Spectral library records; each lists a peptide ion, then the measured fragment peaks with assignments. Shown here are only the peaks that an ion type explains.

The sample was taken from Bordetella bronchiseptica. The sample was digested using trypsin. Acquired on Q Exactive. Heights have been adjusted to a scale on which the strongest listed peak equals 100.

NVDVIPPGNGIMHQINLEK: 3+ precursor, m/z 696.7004
101.071 <7> immonium Q
102.055 <9> immonium E
110.072 <14> immonium H
129.102 <20> y1-H2O
130.086 <12> y1-NH3
147.112 <11> y1
186.124 <100> a2
214.118 <54> b2
258.145 <7> y2-H2O
329.145 <70> b3
389.237 <8> y3
428.212 <23> b4
503.282 <10> y4
725.878 <16> y13++
726.382 <20> y13++ isotope
774.404 <53> y14++
1012.519 <13> y8
1450.750 <12> y13
1547.776 <5> y14
How sure: very high